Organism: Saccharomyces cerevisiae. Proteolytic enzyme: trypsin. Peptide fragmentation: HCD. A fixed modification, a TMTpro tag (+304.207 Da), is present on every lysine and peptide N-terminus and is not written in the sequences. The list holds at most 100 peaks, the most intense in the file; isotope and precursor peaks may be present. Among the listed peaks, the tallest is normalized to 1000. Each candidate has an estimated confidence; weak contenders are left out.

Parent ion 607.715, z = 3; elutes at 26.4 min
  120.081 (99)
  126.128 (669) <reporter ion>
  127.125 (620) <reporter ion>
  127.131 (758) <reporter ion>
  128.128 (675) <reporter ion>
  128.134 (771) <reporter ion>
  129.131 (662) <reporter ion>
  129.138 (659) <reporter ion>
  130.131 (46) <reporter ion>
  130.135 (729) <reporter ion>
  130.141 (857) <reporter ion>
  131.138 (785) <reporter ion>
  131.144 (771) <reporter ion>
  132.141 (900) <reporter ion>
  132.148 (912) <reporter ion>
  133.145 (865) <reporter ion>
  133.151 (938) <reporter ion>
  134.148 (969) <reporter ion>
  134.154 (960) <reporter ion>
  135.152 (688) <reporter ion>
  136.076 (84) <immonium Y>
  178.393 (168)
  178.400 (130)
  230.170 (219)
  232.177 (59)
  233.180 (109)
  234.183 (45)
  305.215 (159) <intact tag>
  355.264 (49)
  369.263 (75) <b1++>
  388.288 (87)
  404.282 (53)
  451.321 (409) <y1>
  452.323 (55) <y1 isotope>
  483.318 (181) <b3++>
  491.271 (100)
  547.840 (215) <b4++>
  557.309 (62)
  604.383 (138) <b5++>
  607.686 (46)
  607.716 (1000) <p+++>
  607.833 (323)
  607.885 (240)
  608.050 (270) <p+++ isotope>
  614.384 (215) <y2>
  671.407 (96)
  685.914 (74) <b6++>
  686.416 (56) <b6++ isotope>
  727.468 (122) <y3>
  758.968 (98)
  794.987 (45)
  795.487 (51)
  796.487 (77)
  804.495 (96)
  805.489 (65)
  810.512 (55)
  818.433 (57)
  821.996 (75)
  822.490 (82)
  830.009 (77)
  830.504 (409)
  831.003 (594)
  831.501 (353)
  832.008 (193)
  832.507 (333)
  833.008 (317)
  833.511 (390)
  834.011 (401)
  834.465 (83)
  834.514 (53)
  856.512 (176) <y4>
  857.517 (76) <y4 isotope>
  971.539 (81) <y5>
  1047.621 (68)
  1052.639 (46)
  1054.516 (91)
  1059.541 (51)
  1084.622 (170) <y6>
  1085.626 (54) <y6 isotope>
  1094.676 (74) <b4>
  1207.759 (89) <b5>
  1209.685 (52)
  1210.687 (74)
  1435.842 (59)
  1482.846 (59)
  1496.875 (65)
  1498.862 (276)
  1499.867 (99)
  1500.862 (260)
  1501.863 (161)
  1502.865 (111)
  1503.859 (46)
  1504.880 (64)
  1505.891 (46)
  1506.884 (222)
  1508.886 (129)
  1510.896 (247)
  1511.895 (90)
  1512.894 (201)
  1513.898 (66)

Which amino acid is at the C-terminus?
Residue: lysine (K).

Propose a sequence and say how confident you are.
KLDELYK
Certainty: 0.99
Close rivals: n/a

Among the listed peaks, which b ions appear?
b1, b3, b4, b5 and b6.